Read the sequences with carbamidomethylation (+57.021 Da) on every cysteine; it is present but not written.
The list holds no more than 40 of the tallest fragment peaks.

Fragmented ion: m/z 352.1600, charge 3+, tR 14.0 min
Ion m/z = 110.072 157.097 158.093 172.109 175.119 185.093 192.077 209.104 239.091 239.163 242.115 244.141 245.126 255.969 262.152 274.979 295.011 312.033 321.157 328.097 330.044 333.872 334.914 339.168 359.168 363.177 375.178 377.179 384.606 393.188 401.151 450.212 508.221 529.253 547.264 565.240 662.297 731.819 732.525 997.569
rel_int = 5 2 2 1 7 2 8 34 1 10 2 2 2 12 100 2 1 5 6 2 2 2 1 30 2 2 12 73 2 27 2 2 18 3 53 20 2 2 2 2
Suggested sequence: AHPSPGMDSR - 0.90
Precursor error: -7.6 ppm
Observed mass: 1053.458 Da
Fragment matches:
| m/z | ion |
|---|---|
| 262.152 | y2 |
| 377.179 | y3 |
| 547.264 | b6 |
| 209.104 | b2 |
| 339.168 | PSPG internal |
| 393.188 | b4 |
| 565.240 | y5 |
| 508.221 | y4 |
| 375.178 | b4-H2O |
| 175.119 | y1 |
| 110.072 | imm H |
| 529.253 | b6-H2O |
| 185.093 | PS internal |
| 245.126 | y2-NH3 |
| 158.093 | y1-NH3 |
| 359.168 | y3-H2O |
| 401.151 | PGMD internal |
| 662.297 | y6 |
| 244.141 | y2-H2O |
| 157.097 | PS-CO internal |
| 242.115 | SPG internal |

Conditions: Origin (species): Homo sapiens. The protease used was trypsin. Fragmentation type: HCD.